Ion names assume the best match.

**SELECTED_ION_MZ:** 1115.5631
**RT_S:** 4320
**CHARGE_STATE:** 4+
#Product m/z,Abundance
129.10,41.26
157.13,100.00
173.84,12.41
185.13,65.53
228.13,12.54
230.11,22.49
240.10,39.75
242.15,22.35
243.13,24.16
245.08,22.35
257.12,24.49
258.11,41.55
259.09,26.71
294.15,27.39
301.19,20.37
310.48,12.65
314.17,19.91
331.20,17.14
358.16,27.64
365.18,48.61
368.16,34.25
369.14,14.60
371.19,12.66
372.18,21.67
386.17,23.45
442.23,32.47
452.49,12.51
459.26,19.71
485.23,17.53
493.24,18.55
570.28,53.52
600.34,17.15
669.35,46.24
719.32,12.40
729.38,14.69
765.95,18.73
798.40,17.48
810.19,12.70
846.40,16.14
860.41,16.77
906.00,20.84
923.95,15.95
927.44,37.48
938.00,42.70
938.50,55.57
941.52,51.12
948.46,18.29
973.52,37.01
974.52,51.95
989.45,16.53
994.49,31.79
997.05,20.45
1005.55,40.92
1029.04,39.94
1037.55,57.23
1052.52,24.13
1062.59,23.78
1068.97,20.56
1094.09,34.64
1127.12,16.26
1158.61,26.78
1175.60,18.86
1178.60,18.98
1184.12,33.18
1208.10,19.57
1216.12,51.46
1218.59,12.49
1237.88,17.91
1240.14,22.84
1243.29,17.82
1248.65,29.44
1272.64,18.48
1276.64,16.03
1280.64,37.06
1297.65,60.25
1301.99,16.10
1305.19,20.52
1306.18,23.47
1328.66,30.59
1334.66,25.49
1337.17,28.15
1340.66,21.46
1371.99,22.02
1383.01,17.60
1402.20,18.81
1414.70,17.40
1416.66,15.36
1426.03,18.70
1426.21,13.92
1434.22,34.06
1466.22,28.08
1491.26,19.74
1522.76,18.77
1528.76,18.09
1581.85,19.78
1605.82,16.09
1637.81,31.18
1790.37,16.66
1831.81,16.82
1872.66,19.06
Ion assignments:
129.10  y1-18
157.13  a2
185.13  b2
294.15  y2
301.19  y3-64
314.17  b3
358.16  internal VEE
365.18  y3
368.16  internal EQQ-18
371.19  internal LEQ
372.18  internal LEE
386.17  internal EQQ
442.23  b4
485.23  internal EQQV
493.24  y4
570.28  b5
600.34  y10-18^2
669.35  b6
798.40  b7
906.00  y16-64^2
927.44  b8
938.00  y16^2
938.50  y16^2 iso1
941.52  y17-64^2
973.52  y17^2
1005.55  y18-64^2
1029.04  y18-17^2
1037.55  y18^2
1094.09  y19^2
1158.61  y20^2
1184.12  y21-64^2
1216.12  y21^2
1248.65  y22-64^2
1280.64  y22^2
1305.19  y23-64^2
1328.66  y23-17^2
1334.66  b23-18^2
1337.17  y23^2
1434.22  y25-64^2
1466.22  y25^2
1522.76  y26^2
1528.76  b13
First choice: ALEQQVEEMKTQLEELEDELQATEDAKLRLEVNLQAM(+15.99)K
Assignment confidence: 99%
Alternative assignments: none in contention
Precursor mass error: +2.0 ppm; Matched intensity: 55%; Cleavages seen: 20 of 37; Organism: Homo sapiens

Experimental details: Species of origin: Homo sapiens. Sample details: clinical group: histologically normal; time: fetal; material: testis; extract: basic reversed-phase peptide fractionation; method: basic reversed-phase fractionation, LTQ Orbitrap Elite; fraction: 06. Digestion of the proteins employed trypsin. The method of fragmentation was HCD.